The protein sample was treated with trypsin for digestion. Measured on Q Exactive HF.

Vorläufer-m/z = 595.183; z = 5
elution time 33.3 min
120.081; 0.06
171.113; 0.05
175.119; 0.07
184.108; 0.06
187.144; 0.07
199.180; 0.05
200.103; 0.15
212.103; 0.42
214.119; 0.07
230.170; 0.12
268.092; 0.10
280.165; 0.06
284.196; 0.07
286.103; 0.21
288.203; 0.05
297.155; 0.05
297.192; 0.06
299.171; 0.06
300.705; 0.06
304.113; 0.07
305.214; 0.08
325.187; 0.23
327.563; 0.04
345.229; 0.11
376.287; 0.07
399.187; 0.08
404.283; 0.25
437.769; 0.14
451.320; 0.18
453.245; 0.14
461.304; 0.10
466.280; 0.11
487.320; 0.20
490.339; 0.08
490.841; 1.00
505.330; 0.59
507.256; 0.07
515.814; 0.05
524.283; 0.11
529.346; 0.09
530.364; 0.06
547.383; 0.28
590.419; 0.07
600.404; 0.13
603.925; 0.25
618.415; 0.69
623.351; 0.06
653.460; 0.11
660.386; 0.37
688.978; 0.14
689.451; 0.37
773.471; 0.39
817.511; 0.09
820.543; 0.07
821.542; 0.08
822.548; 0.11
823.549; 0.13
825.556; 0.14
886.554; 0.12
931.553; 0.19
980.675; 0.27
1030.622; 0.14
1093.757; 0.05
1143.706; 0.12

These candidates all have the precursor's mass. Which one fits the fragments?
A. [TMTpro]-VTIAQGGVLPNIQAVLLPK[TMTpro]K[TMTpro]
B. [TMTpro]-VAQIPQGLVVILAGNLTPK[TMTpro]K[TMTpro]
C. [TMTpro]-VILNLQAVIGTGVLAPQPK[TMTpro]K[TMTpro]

Choose A, [TMTpro]-VTIAQGGVLPNIQAVLLPK[TMTpro]K[TMTpro]. Tally of matched b and y ions: 17 for A, 5 for B and 5 for C.

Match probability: 0.99
What each peak is: y1 (451.32), y3 (980.68), y3(2+) (490.84), y3(3+) (327.56), y4 (1093.76), y4(2+) (547.38), y5(2+) (603.93), y6(2+) (653.46), y7(2+) (688.98), b1 (404.28), b2 (505.33), b3 (618.42), b4 (689.45), b5 (817.51), b7 (931.55), b8 (1030.62), b9 (1143.71), b2-H2O (487.32), b3-H2O (600.40), a1 (376.29), a3 (590.42), AV internal (171.11), PN-CO internal (184.11), AQ internal (200.10), PN internal (212.10), GGV internal (214.12), AVL internal (284.20), QAV internal (299.17), LPN internal (325.19), PNIQ internal (453.25), PNIQA internal (524.28), PK[TMTpro] internal (530.36), PNIQAV internal (623.35), cleaved tag (305.21)